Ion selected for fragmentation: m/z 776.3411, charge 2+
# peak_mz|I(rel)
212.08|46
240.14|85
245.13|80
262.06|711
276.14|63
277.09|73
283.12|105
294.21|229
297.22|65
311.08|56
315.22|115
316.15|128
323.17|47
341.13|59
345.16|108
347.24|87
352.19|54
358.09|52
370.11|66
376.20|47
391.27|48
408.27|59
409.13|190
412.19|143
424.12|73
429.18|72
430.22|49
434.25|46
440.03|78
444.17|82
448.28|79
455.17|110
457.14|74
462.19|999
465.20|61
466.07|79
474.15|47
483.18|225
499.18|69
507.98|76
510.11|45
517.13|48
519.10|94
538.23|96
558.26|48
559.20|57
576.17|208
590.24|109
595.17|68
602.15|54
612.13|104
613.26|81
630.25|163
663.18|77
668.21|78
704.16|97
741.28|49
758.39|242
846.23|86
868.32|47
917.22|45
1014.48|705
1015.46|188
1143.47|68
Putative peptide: NM(ox)FEPAAANAGDAEK
Estimated confidence: 0.99
Mods: oxidation on M2
Formula: C64H98N18O25S
Monoisotopic mass: 1550.6671 Da
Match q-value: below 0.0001
Observed mass: 1550.668 Da
Fragment matches: 245.13 (b2-NH3) | 262.06 (b2) | 276.14 (y2) | 347.24 (y3) | 409.13 (b3) | 444.17 (y4-H2O) | 462.19 (y4) | 510.11 (a4) | 519.10 (y5) | 538.23 (b4) | 590.24 (y6) | 704.16 (y7) | 758.39 (y8-NH3) | 846.23 (y9) | 1014.48 (y11) | 1143.47 (y12)

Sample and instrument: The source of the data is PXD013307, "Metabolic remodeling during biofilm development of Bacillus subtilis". Derived from Bacillus subtilis subsp. subtilis NCIB 3610 = ATCC 6051 = DSM 10. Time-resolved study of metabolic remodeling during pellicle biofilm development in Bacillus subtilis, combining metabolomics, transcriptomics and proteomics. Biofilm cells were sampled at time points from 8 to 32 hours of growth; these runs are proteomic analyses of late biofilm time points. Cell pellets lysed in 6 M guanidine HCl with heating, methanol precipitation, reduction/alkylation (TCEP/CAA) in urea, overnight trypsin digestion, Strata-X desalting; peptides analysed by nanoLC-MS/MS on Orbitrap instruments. The sample: strain: NCIB 3610; material: pellicle biofilm cells; time: 28 h. Peptides were produced with trypsin as the protease. Fragmentation = HCD. Fragment tolerance: 0.5 m/z.